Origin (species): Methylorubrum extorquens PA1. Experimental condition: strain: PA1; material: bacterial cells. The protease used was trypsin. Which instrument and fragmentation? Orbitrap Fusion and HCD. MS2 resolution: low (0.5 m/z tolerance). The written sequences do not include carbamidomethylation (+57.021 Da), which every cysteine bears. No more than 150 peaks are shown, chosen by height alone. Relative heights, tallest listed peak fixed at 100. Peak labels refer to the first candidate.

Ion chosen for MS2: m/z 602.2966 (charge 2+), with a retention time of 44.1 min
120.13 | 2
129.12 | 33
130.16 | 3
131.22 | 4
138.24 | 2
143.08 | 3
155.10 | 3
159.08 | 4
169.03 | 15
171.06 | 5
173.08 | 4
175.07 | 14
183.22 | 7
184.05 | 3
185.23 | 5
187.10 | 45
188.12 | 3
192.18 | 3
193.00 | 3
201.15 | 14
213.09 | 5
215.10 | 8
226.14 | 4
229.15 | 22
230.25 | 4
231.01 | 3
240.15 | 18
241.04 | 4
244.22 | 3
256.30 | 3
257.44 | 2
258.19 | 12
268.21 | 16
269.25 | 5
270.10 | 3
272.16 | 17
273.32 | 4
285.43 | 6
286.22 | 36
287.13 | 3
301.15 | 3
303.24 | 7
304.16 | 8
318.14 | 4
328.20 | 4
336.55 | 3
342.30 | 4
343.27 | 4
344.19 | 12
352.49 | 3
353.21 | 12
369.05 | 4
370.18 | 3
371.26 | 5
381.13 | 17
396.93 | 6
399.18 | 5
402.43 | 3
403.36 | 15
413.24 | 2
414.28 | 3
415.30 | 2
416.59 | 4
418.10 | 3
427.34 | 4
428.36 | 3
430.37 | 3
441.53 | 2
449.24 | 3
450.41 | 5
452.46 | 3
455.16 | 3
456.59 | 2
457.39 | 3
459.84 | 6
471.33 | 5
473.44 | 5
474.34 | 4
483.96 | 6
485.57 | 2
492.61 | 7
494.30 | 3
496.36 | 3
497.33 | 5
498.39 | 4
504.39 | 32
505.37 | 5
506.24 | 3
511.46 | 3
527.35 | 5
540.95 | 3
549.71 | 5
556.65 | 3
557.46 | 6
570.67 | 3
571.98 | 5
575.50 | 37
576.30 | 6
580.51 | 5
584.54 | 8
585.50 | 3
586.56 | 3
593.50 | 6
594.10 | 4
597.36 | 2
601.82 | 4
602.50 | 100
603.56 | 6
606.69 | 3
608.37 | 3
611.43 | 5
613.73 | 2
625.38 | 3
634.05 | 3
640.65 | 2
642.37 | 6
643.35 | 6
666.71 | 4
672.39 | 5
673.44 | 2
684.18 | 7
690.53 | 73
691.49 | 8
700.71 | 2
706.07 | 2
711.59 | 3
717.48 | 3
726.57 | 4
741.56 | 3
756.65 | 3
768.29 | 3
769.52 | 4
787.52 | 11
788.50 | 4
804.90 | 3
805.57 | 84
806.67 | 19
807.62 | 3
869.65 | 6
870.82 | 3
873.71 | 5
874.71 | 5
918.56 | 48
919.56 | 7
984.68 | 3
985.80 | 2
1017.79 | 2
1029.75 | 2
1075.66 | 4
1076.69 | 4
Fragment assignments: 169.03 = b2-H2O+, 175.07 = y1+, 187.10 = b2+, 258.19 = a3+, 268.21 = b3-H2O+, 286.22 = b3+, 304.16 = y2+, 381.13 = b4-H2O+, 403.36 = y3+, 496.36 = b5-H2O+, 504.39 = y4+, 505.37 = y4+ 13C, 575.50 = y5+, 690.53 = y6+, 691.49 = y6+ 13C, 787.52 = y7-H2O+, 805.57 = y7+, 806.67 = y7+ 13C, 918.56 = y8+, 919.56 = y8+ 13C
Candidates, best first:
* EGVLDDATVER | confident, 99%
PTMs: none; Formula: C49H82N14O21; Precursor mass error: +0.6 ppm; Order not fixed by the main ion series: E1-G2